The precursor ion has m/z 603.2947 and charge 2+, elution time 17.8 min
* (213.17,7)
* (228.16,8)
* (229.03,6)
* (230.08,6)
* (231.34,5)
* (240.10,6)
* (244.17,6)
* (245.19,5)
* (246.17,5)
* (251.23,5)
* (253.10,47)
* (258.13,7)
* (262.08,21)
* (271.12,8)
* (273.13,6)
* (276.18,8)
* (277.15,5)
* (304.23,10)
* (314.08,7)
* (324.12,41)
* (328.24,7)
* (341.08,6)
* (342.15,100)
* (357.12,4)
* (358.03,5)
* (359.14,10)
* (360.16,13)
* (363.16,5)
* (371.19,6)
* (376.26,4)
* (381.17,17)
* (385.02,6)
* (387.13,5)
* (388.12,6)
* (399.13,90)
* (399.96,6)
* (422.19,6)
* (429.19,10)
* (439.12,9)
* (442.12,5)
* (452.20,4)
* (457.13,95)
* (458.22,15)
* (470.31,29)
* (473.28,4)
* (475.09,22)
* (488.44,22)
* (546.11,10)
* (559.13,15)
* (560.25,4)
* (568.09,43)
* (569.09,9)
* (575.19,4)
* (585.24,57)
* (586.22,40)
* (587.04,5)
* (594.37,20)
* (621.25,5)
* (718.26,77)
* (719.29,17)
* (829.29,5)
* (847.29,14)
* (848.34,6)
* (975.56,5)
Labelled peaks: 213.17 = b2-H2O; 273.13 = y2-NH3; 341.08 = b3-H2O; 342.15 = b3-NH3; 359.14 = b3; 360.16 = y6++; 458.22 = y4; 470.31 = b4-H2O; 488.44 = y8++; 585.24 = b5; 594.37 = parent-H2O++; 621.25 = y5; 718.26 = y6; 719.29 = y6 13C; 829.29 = y7-H2O; 847.29 = y7; 848.34 = y7 13C; 975.56 = y8
Plausible peptides:
#1 ETKEPYPADR | almost certain, 98%
Modified residues: none | Formula: C52H80N14O19 | Mass error: +2.0 ppm | Matched intensity: 39% | Source protein: L-Lysine--8-amino-7-oxononanoate transaminase (bioK, P53555) | Species: Bacillus subtilis | Neutral mass: 1204.575 Da | Order not fixed by the main ion series: E1-T2, P7-R10

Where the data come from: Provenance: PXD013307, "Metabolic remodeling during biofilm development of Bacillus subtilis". The sample was obtained from Bacillus subtilis subsp. subtilis NCIB 3610 = ATCC 6051 = DSM 10. The sample: strain: NCIB 3610; material: pellicle biofilm cells; time: 28 h. The protease here was trypsin. Method used for fragmentation: HCD. Expect fragment mass errors of up to 0.5 m/z.